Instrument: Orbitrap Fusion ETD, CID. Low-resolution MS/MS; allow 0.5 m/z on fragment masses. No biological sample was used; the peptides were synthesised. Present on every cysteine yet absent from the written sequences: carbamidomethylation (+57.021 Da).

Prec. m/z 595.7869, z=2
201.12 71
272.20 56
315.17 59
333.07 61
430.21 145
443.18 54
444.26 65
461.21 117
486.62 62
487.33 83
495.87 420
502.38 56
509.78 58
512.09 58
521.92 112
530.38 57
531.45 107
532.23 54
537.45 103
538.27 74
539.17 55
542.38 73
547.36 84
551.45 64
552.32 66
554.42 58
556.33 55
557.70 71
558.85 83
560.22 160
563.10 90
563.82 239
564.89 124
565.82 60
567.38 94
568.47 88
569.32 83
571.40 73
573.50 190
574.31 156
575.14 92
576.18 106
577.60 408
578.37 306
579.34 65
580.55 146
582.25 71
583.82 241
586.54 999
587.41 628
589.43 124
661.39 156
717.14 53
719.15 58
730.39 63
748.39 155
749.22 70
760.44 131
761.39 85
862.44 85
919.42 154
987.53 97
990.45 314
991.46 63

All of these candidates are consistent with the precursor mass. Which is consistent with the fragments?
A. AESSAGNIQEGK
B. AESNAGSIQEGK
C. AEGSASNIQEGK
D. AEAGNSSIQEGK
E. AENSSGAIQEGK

The answer is D. Compare the matched b and y ions: 9 for A, 11 for B, 9 for C, 16 for D and 10 for E.

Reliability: high, 99%
Annotation: b2 (201.12), b3 (272.20), y3-H2O (315.17), y3 (333.07), y4-NH3 (444.26), y4 (461.21), y10 2+ (495.87), y5-H2O (556.33), y11 2+ (560.22), y5 (574.31), parent-H2O 2+ (586.54), y6 (661.39), y7 (748.39), y7 iso1 (749.22), y8 (862.44), y9 (919.42), b10 (987.53), y10 (990.45), y10 iso1 (991.46)